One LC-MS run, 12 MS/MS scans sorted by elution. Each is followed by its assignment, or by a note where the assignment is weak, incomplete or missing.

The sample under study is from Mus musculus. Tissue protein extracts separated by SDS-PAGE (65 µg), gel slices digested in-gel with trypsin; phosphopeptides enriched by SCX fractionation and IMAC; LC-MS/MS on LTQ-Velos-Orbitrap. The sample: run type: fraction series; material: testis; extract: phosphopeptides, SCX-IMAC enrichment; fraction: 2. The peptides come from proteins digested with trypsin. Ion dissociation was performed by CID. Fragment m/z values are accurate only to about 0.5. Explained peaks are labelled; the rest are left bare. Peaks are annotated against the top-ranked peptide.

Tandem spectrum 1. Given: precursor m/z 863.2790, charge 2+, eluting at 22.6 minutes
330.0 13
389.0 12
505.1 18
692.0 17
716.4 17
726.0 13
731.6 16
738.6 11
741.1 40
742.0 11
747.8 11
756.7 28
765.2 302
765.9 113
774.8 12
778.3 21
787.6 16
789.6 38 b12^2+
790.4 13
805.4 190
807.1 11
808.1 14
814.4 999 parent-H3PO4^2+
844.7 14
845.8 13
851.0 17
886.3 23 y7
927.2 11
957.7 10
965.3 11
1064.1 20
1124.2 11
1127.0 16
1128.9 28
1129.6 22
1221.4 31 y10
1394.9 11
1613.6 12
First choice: S[Phospho]RT[Phospho]PS[Phospho]ASHEEQQE
Certainty: strong, 85%
Error: -2.7 ppm; Bond coverage: 3 of 12; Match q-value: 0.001

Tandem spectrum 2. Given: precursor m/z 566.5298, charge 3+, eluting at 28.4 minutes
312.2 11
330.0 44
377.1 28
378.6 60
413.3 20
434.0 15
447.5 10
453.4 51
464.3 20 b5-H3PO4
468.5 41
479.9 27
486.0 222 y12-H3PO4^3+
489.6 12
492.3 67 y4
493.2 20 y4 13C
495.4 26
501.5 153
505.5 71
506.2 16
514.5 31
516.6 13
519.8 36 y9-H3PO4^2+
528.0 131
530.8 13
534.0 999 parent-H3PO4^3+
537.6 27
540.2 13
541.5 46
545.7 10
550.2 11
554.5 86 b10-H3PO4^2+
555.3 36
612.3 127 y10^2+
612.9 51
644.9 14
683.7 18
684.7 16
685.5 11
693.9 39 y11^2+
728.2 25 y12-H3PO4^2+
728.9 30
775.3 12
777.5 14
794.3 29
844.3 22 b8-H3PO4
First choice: SGS[Phospho]YSGRS[Phospho]PS[Phospho]PYGR
Certainty: moderate, 75%
Could also be: S[Phospho]GSYSGRS[Phospho]PS[Phospho]PYGR, very weak, 15%
Localization is not certain.

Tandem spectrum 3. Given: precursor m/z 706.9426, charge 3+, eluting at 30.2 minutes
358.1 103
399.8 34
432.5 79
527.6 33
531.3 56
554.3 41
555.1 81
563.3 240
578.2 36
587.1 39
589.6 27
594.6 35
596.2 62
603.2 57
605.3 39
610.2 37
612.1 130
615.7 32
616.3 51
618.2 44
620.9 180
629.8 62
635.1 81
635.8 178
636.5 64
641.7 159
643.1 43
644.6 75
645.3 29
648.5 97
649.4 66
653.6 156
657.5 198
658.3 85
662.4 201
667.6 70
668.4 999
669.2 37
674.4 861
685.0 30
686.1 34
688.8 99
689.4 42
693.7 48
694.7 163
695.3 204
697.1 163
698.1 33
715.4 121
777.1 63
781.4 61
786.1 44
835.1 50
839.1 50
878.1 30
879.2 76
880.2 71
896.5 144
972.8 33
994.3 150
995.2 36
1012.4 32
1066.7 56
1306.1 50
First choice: unidentified

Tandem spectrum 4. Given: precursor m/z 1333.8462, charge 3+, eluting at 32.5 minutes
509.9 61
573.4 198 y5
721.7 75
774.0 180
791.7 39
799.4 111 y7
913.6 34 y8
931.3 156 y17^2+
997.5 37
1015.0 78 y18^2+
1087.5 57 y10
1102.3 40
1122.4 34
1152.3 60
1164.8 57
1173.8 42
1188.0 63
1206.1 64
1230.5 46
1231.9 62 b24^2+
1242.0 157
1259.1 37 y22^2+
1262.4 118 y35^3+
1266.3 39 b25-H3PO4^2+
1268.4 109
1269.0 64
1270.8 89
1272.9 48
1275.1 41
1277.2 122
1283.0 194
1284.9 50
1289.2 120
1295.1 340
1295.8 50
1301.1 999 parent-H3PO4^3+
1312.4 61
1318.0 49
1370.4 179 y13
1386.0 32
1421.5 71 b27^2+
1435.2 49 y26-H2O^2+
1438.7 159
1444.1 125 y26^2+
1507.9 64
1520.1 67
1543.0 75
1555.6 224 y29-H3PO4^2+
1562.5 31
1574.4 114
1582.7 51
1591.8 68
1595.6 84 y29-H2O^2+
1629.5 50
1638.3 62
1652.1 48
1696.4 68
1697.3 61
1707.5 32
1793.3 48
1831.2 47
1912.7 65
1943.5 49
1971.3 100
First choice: ASGSGSC[Carbamidomethyl]NAPGS[Phospho]PEGSSQLC[Carbamidomethyl]S[Phospho]PRAS[Phospho]PDASSNPEPAETR
Certainty: weak, 60%

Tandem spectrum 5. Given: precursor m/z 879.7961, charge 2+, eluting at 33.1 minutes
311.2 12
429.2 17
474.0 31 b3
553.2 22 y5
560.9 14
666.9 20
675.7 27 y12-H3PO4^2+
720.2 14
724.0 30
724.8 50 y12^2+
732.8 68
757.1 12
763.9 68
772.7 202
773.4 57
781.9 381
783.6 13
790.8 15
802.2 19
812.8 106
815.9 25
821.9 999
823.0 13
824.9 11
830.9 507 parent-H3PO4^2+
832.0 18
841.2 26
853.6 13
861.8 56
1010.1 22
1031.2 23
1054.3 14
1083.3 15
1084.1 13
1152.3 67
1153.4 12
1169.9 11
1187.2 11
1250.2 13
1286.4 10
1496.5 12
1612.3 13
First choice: FYYSSGS[Phospho]S[Phospho]S[Phospho]PTHAK
Certainty: very weak, 25%
Could also be: FYYSS[Phospho]GSS[Phospho]S[Phospho]PTHAK, very weak, 15%; FYYSS[Phospho]GS[Phospho]SS[Phospho]PTHAK, very weak, 15%; FYYS[Phospho]SGSS[Phospho]S[Phospho]PTHAK, very weak, 10%
Localization is not certain.

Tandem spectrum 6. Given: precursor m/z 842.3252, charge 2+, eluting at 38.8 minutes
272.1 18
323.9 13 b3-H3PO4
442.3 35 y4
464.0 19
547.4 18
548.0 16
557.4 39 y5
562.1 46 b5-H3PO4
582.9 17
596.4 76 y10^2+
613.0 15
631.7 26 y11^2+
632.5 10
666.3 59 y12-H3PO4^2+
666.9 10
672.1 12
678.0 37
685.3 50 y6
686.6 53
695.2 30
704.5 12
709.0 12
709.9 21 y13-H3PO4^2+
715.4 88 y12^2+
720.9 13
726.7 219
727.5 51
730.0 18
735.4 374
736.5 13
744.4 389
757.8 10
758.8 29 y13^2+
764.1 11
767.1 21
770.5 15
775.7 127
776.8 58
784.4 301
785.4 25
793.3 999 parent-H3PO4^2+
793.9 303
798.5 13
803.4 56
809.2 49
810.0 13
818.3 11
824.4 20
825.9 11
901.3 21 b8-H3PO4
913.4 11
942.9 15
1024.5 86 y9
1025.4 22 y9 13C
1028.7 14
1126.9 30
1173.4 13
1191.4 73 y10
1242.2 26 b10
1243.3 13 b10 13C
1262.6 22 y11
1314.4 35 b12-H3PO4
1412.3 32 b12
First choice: S[Phospho]SS[Phospho]AS[Phospho]PELKDGLPR
Certainty: moderate, 80%
Could also be: S[Phospho]S[Phospho]SAS[Phospho]PELKDGLPR, very weak, 15%; SS[Phospho]S[Phospho]AS[Phospho]PELKDGLPR, very weak, 5%
Localization is not certain.

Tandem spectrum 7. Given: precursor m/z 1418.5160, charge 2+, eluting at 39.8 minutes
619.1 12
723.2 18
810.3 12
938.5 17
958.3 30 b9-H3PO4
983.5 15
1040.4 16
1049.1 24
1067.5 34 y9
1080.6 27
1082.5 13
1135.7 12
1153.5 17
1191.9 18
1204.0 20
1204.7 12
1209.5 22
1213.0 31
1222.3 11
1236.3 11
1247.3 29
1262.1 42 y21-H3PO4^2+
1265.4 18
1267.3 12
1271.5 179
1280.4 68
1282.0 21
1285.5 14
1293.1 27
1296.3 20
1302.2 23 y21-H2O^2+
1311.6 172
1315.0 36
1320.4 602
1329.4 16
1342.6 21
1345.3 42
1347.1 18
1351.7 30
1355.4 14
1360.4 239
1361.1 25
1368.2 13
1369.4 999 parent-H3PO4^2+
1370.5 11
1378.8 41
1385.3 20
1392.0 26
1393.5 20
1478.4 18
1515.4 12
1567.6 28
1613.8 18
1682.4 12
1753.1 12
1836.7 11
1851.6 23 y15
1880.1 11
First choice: SQSEEQS[Phospho]EAS[Phospho]S[Phospho]EHLEQFTQSAEK
Certainty: very weak, 35%
Could also be: SQS[Phospho]EEQSEAS[Phospho]S[Phospho]EHLEQFTQSAEK, very weak, 20%; S[Phospho]QSEEQSEAS[Phospho]S[Phospho]EHLEQFTQSAEK, very weak, 10%
Localization is not certain.

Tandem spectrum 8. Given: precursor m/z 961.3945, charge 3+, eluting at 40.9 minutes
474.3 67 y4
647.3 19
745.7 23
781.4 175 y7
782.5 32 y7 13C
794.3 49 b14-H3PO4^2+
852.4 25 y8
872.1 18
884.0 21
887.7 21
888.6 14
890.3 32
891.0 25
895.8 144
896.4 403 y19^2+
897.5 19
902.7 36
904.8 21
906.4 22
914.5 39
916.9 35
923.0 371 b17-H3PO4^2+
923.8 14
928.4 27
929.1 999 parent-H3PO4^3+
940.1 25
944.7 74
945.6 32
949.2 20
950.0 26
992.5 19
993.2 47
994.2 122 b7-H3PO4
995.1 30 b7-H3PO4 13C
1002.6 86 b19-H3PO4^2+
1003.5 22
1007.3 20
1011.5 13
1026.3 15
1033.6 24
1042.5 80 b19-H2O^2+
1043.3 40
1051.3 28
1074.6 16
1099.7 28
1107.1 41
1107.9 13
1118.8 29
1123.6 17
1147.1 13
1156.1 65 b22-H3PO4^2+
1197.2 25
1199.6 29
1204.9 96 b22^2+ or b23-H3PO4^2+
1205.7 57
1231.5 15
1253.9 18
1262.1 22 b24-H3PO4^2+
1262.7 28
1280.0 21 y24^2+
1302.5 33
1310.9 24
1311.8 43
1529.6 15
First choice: S[Phospho]RS[Phospho]RS[Phospho]PT[Phospho]PPSAAGLGSNSAPPIPDSR
Certainty: very weak, 15%
Could also be: S[Phospho]RSRS[Phospho]PT[Phospho]PPSAAGLGSNS[Phospho]APPIPDSR, very weak, 10%; S[Phospho]RSRS[Phospho]PT[Phospho]PPSAAGLGS[Phospho]NSAPPIPDSR, very weak, 10%; SRS[Phospho]RS[Phospho]PT[Phospho]PPSAAGLGSNS[Phospho]APPIPDSR, very weak, 10%
Localization is not certain.

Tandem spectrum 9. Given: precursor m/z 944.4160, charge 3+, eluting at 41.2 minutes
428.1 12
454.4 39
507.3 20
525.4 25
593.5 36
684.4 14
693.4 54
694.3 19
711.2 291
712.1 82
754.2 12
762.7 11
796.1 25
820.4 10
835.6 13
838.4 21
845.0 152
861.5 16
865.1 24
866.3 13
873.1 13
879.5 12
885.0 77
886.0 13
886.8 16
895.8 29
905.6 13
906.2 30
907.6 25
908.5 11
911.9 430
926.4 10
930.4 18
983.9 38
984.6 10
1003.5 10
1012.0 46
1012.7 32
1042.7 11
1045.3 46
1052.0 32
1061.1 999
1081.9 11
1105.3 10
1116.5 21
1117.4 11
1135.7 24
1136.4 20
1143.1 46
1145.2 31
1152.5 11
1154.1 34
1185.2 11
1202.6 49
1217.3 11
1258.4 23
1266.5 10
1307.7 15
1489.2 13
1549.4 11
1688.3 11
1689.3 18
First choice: none found

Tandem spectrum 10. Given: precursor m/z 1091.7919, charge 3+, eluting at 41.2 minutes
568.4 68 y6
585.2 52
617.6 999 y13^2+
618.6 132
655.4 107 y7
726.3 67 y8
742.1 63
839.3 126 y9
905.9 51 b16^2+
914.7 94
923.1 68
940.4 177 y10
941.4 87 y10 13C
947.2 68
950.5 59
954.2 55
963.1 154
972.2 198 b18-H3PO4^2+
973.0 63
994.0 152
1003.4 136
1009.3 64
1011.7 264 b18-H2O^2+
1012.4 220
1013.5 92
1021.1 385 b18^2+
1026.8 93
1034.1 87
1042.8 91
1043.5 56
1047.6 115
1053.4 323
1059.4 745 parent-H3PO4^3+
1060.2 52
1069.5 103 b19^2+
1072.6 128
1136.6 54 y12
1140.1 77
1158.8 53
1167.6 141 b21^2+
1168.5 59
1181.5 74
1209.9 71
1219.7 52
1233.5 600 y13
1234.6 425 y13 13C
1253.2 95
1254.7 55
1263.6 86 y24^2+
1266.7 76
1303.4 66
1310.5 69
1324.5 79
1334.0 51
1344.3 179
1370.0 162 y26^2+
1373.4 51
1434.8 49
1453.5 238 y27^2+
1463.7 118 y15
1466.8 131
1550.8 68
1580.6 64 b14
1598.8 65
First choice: AEPAS[Phospho]PDS[Phospho]PKGS[Phospho]SETETEPPVTLASGPAPAR
Certainty: weak, 40%
Could also be: AEPAS[Phospho]PDS[Phospho]PKGSS[Phospho]ETETEPPVTLASGPAPAR, very weak, 25%; AEPAS[Phospho]PDSPKGS[Phospho]S[Phospho]ETETEPPVTLASGPAPAR, very weak, 10%; AEPAS[Phospho]PDS[Phospho]PKGSSET[Phospho]ETEPPVTLASGPAPAR, very weak, 5%
Localization is not certain.

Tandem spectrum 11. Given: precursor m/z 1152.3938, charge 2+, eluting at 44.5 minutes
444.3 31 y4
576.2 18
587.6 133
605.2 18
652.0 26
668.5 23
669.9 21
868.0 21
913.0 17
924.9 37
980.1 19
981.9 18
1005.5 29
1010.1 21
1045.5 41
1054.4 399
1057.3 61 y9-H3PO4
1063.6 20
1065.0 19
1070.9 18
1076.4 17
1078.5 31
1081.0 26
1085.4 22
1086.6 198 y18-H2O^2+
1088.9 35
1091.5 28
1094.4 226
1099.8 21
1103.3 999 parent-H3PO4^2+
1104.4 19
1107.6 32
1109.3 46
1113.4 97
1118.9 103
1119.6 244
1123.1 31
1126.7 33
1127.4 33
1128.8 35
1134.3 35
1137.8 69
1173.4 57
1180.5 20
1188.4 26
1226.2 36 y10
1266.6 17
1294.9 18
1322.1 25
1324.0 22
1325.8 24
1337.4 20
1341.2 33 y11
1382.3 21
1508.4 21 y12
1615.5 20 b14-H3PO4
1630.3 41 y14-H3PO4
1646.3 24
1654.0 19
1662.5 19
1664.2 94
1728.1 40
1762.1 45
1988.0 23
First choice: LPYSDGYS[Phospho]DAS[Phospho]DDS[Phospho]FPEAK
Certainty: weak, 60%

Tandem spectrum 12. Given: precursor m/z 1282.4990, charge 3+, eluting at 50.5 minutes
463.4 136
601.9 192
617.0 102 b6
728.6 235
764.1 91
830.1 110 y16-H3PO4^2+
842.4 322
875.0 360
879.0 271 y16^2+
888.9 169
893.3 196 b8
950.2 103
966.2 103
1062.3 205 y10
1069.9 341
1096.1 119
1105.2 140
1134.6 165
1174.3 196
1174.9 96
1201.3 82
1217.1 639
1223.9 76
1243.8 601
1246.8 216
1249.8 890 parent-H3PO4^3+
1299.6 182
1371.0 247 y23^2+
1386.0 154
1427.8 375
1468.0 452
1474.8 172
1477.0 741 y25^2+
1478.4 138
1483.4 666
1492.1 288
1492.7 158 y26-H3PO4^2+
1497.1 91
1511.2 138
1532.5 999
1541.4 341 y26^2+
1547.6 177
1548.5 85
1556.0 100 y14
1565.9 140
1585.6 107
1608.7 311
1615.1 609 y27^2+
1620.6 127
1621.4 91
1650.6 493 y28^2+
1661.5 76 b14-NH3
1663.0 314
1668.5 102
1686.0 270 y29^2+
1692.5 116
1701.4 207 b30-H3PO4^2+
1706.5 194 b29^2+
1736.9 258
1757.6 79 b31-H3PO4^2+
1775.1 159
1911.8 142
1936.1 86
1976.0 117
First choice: ETDEAAFEPDYNES[Phospho]DS[Phospho]ESNVS[Phospho]VKEEEAVASISK
Certainty: very weak, 20%
Could also be: ETDEAAFEPDY[Phospho]NES[Phospho]DSESNVS[Phospho]VKEEEAVASISK, very weak, 10%; ETDEAAFEPDYNES[Phospho]DS[Phospho]ESNVSVKEEEAVAS[Phospho]ISK, very weak, 10%; ETDEAAFEPDYNES[Phospho]DS[Phospho]ES[Phospho]NVSVKEEEAVASISK, very weak, 10%
Localization is not certain.